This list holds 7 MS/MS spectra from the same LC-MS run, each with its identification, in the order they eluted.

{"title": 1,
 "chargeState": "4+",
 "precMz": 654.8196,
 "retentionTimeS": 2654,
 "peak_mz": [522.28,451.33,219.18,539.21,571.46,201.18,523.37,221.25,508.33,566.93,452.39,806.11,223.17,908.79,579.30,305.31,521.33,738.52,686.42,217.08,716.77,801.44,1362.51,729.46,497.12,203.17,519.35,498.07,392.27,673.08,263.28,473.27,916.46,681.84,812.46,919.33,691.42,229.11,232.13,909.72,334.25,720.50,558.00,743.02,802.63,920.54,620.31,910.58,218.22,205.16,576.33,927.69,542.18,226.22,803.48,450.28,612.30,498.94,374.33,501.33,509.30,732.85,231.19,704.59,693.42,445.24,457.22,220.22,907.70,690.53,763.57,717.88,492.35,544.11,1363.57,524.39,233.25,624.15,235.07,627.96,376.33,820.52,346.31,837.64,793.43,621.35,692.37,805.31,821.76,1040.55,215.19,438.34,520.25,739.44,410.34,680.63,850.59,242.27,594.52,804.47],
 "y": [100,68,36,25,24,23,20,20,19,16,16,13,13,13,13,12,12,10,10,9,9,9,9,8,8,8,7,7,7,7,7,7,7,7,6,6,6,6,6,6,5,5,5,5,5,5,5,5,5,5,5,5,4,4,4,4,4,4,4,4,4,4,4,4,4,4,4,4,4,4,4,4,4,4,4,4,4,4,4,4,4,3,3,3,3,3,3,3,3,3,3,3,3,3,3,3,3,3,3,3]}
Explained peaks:
m/z 451.33: y1+ +K(itraq8)
m/z 522.28: y2+ +A
m/z 763.57: y4+ +LQ
m/z 820.52: y5+ +G
m/z 571.46: y8++ +FSS
m/z 627.96: y9++ +I
m/z 743.02: y11++ +DD
m/z 793.43: y12++ +T
m/z 908.79: y14++ +DD
m/z 392.27: b1+ +(itraq8)-S
m/z 539.21: b2+ +M(ox)
m/z 686.42: b3+ +F
m/z 801.44: b4+ +D
m/z 916.46: b5+ +D
m/z 566.93: b7++ +DT
m/z 1362.51: b9+ +DD
m/z 738.52: b10++ +I
m/z 521.33: b2-H2O+
m/z 729.46: b10-H2O++
m/z 452.39: y1+ isotope
m/z 523.37: y2+ isotope
m/z 802.63: b4+ isotope
m/z 1363.57: b9+ isotope
ID: (itraq8)-SM(ox)FDDDTDDIFSSGLQAK(itraq8), 99%

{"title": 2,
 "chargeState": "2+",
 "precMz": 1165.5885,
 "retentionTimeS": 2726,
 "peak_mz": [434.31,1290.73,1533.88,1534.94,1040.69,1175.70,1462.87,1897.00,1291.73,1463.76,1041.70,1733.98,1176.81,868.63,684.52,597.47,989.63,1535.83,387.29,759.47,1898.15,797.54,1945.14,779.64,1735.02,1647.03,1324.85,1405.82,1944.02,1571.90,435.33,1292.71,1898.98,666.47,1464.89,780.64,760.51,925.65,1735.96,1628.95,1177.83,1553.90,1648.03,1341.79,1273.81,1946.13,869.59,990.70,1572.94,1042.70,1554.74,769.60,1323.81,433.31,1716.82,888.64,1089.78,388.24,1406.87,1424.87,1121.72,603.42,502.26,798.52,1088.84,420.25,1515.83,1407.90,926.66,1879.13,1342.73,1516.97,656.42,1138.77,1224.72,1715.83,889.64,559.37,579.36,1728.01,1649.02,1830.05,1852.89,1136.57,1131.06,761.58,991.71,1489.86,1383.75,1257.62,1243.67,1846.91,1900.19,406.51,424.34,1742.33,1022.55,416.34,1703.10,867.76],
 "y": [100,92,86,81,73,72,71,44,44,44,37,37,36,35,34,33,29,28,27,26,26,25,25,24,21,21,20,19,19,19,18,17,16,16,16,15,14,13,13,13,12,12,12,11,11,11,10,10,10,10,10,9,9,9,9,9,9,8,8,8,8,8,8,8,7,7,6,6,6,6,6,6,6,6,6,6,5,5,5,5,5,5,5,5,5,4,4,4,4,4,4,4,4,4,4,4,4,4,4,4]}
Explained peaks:
m/z 387.29: y3+ +LVR
m/z 502.26: y4+ +D
m/z 603.42: y5+ +T
m/z 759.47: y7+ +GV
m/z 888.64: y8+ +E
m/z 989.63: y9+ +T
m/z 1088.84: y10+ +V
m/z 1175.70: y11+ +S
m/z 1290.73: y12+ +D
m/z 1405.82: y13+ +D
m/z 1462.87: y14+ +G
m/z 1533.88: y15+ +A
m/z 1647.03: y16+ +I
m/z 1733.98: y17+ +S
m/z 867.76: y17++
m/z 1897.00: y18+ +Y
m/z 434.31: b1+ +(itraq8)-E
m/z 597.47: b2+ +Y
m/z 684.52: b3+ +S
m/z 797.54: b4+ +I
m/z 868.63: b5+ +A
m/z 925.65: b6+ +G
m/z 1040.69: b7+ +D
m/z 1341.79: b10+ +DSV
m/z 1571.90: b12+ +TE
m/z 1728.01: b14+ +GV
m/z 1944.02: b16+ +TD
m/z 1273.81: y12-NH3+
m/z 1515.83: y15-H2O+
m/z 1879.13: y18-H2O+
m/z 579.36: b2-H2O+
m/z 666.47: b3-H2O+
m/z 779.64: b4-H2O+
m/z 1022.55: b7-H2O+
m/z 1224.72: b9-H2O+
m/z 1323.81: b10-H2O+
m/z 1424.87: b11-H2O+
m/z 1553.90: b12-H2O+
m/z 406.51: a1+
m/z 656.42: a3+
m/z 769.60: a4+
m/z 1628.95: b13+ or y16-H2O+
m/z 388.24: y3+ isotope
m/z 435.33: b1+ isotope
m/z 760.51: y7+ isotope
m/z 780.64: b4-H2O+ isotope
m/z 798.52: b4+ isotope
m/z 869.59: b5+ isotope
m/z 889.64: y8+ isotope
m/z 926.66: b6+ isotope
m/z 990.70: y9+ isotope
m/z 1041.70: b7+ isotope
m/z 1176.81: y11+ isotope
m/z 1291.73: y12+ isotope
m/z 1342.73: b10+ isotope
m/z 1406.87: y13+ isotope
m/z 1463.76: y14+ isotope
m/z 1516.97: y15-H2O+ isotope
m/z 1534.94: y15+ isotope
m/z 1554.74: b12-H2O+ isotope
m/z 1572.94: b12+ isotope
m/z 1648.03: y16+ isotope
m/z 1735.02: y17+ isotope
m/z 1898.15: y18+ isotope
m/z 1945.14: b16+ isotope
ID: (itraq8)-EYSIAGDDSVTEGVTDLVR, 99%

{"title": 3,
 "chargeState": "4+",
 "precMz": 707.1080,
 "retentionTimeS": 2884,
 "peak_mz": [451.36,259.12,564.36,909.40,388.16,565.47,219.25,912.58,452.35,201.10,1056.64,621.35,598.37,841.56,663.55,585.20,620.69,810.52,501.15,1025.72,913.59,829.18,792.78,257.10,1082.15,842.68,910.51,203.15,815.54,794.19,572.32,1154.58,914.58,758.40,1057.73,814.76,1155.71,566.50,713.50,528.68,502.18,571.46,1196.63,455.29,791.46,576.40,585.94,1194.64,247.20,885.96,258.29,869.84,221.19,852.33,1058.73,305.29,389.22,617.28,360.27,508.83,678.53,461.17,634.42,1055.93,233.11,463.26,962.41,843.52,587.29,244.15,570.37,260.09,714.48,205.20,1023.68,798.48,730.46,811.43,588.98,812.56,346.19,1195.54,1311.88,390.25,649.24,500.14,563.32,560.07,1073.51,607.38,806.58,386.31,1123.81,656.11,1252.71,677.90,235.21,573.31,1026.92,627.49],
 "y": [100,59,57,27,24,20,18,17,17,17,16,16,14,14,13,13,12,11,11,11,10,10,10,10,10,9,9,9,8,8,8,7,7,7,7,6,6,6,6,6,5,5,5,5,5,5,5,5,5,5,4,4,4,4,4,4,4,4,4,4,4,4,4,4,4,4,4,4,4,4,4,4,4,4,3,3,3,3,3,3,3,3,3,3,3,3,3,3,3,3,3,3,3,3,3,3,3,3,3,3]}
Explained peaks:
m/z 451.36: y1+ +K(itraq8)
m/z 564.36: y2+ +L
m/z 663.55: y3+ +V
m/z 1123.81: y7+
m/z 677.90: y10++ +SSG
m/z 829.18: y13++ +AAC(cam)
m/z 810.52: b5+
m/z 1056.64: b7+ +VF
m/z 1311.88: b10+ +LAA
m/z 1082.15: b18++
m/z 909.40: b6+ or b15++
m/z 565.47: y2+ isotope
m/z 811.43: b5+ isotope
m/z 1057.73: b7+ isotope
ID: (itraq8)-FDDGAVFLAAC(cam)SSGDTDEVLK(itraq8), 99%

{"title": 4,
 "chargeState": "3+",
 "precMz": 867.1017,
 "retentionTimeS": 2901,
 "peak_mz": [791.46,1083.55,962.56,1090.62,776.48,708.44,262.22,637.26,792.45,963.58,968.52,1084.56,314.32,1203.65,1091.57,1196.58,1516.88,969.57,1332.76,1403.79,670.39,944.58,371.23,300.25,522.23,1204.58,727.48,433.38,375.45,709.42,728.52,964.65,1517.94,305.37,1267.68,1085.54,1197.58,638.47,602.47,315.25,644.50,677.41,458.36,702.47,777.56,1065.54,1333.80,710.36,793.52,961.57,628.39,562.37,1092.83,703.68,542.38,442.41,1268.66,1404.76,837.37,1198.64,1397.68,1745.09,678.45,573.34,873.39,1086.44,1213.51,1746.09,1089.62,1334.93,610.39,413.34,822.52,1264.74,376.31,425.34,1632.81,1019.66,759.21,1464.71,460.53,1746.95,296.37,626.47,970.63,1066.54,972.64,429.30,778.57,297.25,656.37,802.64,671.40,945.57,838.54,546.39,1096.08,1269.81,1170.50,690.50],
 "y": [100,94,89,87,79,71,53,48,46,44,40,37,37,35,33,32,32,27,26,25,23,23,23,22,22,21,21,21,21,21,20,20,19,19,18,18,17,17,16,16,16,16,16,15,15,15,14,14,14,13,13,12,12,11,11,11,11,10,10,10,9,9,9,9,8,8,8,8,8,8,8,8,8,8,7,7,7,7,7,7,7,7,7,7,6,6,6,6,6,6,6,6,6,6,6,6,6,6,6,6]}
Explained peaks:
m/z 262.22: y2+ +SR
m/z 522.23: y4+ +M(ox)L
m/z 637.26: y5+ +D
m/z 708.44: y6+ +A
m/z 968.52: y8+ +IM(ox)
m/z 1083.55: y9+ +D
m/z 542.38: y9++
m/z 1196.58: y10+ +L
m/z 1267.68: y11+ +A
m/z 1019.66: y18++
m/z 433.38: b1+ +(itraq8)-Q
m/z 562.37: b2+ +E
m/z 677.41: b3+ +D
m/z 776.48: b4+ +V
m/z 962.56: b6+ +SV
m/z 1090.62: b7+ +Q
m/z 1203.65: b8+ +L
m/z 1332.76: b9+ +E
m/z 1403.79: b10+ +A
m/z 702.47: b10++
m/z 1516.88: b11+ +L
m/z 759.21: b11++
m/z 1745.09: b13+ +DI
m/z 873.39: b13++
m/z 1213.51: b19++
m/z 837.37: y7-H2O+
m/z 1065.54: y9-H2O+
m/z 944.58: b6-H2O+
m/z 709.42: y6+ isotope
m/z 777.56: b4+ isotope
m/z 838.54: y7-H2O+ isotope
m/z 963.58: b6+ isotope
m/z 969.57: y8+ isotope
m/z 1084.56: y9+ isotope
m/z 1091.57: b7+ isotope
m/z 1197.58: y10+ isotope
m/z 1204.58: b8+ isotope
m/z 1268.66: y11+ isotope
m/z 1333.80: b9+ isotope
m/z 1404.76: b10+ isotope
m/z 1517.94: b11+ isotope
m/z 1746.09: b13+ isotope
ID: (itraq8)-QEDVSVQLEALDIM(ox)ADM(ox)LSR, 99%

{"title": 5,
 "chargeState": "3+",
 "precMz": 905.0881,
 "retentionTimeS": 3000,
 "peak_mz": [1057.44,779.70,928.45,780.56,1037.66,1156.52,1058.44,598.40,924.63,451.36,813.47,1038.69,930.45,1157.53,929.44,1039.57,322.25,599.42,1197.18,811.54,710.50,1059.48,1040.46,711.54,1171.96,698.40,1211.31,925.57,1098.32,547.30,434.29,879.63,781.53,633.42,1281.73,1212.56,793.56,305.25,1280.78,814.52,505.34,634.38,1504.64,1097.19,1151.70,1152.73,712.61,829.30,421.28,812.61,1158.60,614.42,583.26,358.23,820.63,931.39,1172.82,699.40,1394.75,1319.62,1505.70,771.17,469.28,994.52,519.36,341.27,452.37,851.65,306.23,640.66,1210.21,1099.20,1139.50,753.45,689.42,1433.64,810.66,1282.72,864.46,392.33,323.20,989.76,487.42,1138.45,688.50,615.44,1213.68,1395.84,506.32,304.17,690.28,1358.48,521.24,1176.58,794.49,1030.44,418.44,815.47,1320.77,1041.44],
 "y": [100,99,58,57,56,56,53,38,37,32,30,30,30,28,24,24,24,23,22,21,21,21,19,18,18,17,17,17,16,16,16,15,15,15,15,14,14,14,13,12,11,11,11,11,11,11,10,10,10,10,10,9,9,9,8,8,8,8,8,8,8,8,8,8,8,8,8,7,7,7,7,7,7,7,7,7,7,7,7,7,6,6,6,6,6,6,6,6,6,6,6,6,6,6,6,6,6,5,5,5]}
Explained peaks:
m/z 322.25: y2+ +FR
m/z 469.28: y3+ +M(ox)
m/z 583.26: y4+ +N
m/z 698.40: y5+ +D
m/z 813.47: y6+ +D
m/z 928.45: y7+ +D
m/z 1057.44: y8+ +E
m/z 1156.52: y9+ +V
m/z 1319.62: y10+ +Y
m/z 1433.64: y11+ +N
m/z 434.29: b1+ +(itraq8)-E
m/z 547.30: b2+ +L
m/z 710.50: b3+ +Y
m/z 811.54: b4+ +T
m/z 924.63: b5+ +L
m/z 1037.66: b6+ +L
m/z 1151.70: b7+ +N
m/z 1280.78: b8+ +E
m/z 1394.75: b9+ +N
m/z 779.70: b10++ +Y
m/z 829.30: b11++ +V
m/z 304.17: y2-H2O+
m/z 305.25: y2-NH3+
m/z 451.36: y3-H2O+
m/z 1139.50: y9-NH3+
m/z 793.56: b4-H2O+
m/z 699.40: y5+ isotope
m/z 794.49: b4-H2O+ isotope
m/z 812.61: b4+ isotope
m/z 814.52: y6+ isotope
m/z 925.57: b5+ isotope
m/z 929.44: y7+ isotope
m/z 1038.69: b6+ isotope
m/z 1058.44: y8+ isotope
m/z 1157.53: y9+ isotope
m/z 1320.77: y10+ isotope
m/z 1395.84: b9+ isotope
ID: (itraq8)-ELYTLLNENYVEDDDNM(ox)FR, 99%

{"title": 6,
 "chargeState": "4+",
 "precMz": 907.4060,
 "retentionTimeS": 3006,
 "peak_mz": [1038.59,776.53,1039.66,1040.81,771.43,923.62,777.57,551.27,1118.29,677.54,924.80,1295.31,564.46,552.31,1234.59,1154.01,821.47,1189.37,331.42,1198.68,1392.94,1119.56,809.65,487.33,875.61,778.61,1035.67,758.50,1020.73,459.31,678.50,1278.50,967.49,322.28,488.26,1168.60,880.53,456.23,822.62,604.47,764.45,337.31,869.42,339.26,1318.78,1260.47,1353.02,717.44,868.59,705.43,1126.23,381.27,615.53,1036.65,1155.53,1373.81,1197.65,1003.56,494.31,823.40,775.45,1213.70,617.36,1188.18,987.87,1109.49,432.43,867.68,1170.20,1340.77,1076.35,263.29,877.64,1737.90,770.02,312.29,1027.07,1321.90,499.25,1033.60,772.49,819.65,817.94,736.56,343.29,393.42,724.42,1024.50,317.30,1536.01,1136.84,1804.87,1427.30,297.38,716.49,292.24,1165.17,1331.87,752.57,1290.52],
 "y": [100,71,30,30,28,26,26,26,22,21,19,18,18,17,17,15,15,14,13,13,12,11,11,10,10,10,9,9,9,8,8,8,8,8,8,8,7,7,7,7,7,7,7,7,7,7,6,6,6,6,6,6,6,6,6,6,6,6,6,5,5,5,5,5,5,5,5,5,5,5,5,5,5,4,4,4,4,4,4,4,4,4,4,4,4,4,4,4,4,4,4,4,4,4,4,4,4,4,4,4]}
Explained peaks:
m/z 322.28: y2+ +M(ox)R
m/z 393.42: y3+ +A
m/z 494.31: y4+ +T
m/z 551.27: y5+ +G
m/z 771.43: y7+ +GY
m/z 1213.70: y11+
m/z 1373.81: y12+ +C(cam)
m/z 1118.29: y19++
m/z 1295.31: y23++
m/z 564.46: b3+ +(itraq8)-SGD
m/z 677.54: b4+ +L
m/z 776.53: b5+ +V
m/z 923.62: b6+ +F
m/z 1038.59: b7+ +D
m/z 1234.59: b9+ +PV
m/z 1321.90: b10+ +S
m/z 1392.94: b11+ +A
m/z 1035.67: y18-H2O++
m/z 758.50: b5-H2O+
m/z 1020.73: b7-H2O+
m/z 1198.68: b19-H2O++
m/z 678.50: b4+ isotope
m/z 772.49: y7+ isotope
m/z 777.57: b5+ isotope
m/z 924.80: b6+ isotope
m/z 1039.66: b7+ isotope
ID: (itraq8)-SGDLVFDPVSAFDSGEYYC(cam)EAQNGYGTAM(ox)R, 99%

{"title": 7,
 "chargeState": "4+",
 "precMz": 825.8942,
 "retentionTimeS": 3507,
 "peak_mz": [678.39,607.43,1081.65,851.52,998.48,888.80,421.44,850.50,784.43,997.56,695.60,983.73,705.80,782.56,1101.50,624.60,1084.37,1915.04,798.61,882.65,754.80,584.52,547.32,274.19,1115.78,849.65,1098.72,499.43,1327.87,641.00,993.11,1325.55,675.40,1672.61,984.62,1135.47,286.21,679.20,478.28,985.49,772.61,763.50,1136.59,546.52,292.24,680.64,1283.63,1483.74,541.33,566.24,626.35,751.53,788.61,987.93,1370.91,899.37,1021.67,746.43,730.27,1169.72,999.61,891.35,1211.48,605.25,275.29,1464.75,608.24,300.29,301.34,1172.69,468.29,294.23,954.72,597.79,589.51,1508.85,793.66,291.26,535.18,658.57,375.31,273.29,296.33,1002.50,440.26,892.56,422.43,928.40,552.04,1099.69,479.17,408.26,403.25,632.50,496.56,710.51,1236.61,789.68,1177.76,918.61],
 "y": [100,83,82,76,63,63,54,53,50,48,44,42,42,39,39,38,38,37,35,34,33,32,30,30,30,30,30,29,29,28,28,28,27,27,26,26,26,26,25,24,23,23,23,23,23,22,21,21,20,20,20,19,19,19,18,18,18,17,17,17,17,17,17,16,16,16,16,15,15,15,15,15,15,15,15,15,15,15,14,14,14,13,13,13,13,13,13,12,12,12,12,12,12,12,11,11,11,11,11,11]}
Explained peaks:
m/z 274.19: y2+ +VR
m/z 421.44: y3+ +M(ox)
m/z 607.43: y5+ +GE
m/z 678.39: y6+ +A
m/z 850.50: y8+ +GD
m/z 997.56: y9+ +M(ox)
m/z 499.43: y9++
m/z 1084.37: y10+ +S
m/z 888.80: y16++
m/z 1101.50: y20++
m/z 468.29: b1+ +(itraq8)-Y
m/z 782.56: b4+ +DQA
m/z 998.48: b6+ +TD
m/z 1081.65: b7-H2O+
m/z 1508.85: b11-NH3+
m/z 422.43: y3+ isotope
m/z 608.24: y5+ isotope
m/z 679.20: y6+ isotope
m/z 999.61: b6+ isotope
ID: (itraq8)-YDQATDTILTVTENIFSSM(ox)GDAGEM(ox)VR, 99%

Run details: This sample is of Rattus rattus origin. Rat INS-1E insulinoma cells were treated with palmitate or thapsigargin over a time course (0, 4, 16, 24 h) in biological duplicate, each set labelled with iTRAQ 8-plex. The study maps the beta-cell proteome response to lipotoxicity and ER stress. Experimental condition: material: INS-1E insulinoma cells; strain: INS-1E. Proteins were proteolysed with trypsin. MS instrument: LTQ Orbitrap Velos | fragmentation: CID. The fragment scans are low resolution (about ±0.5 m/z).